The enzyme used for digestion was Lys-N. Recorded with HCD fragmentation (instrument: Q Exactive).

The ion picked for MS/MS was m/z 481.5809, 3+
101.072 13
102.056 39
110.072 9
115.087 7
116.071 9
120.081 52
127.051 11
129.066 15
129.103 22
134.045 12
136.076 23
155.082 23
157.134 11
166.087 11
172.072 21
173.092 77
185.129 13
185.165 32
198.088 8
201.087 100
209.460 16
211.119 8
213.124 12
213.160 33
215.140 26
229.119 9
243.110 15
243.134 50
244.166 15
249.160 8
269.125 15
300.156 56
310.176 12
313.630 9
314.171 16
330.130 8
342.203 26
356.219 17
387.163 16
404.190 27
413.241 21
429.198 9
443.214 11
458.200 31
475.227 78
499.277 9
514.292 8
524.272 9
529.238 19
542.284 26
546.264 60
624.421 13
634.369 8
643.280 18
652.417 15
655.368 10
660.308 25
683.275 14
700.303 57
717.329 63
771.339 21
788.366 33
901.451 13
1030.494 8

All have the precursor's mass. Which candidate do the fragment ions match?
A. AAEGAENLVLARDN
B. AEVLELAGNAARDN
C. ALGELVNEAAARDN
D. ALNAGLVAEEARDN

The answer is B, AEVLELAGNAARDN.

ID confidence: 99%
Marked peaks: b2 = 201.09, y4 = 475.23, a2 = 173.09, y7 = 717.33, y5 = 546.26, y7-NH3 = 700.30, b3 = 300.16, internal LE = 243.13, imm E = 102.06, internal VL = 213.16, y8 = 788.37, internal VL-CO = 185.17, y4-NH3 = 458.20, y3 = 404.19, internal LE-CO = 215.14, internal EVL = 342.20, b5 = 542.28, y6 = 660.31, y8-NH3 = 771.34, internal GN = 172.07, b4 = 413.24, y5-NH3 = 529.24, y6-NH3 = 643.28, internal LEL = 356.22, y3-NH3 = 387.16, internal ELA = 314.17, internal AGN = 243.11, internal AG = 129.07, internal AG-CO = 101.07, y9 = 901.45, internal LA = 185.13, internal LA-CO = 157.13, b6 = 655.37, b5-H2O = 524.27, internal EV = 229.12, y10 = 1030.49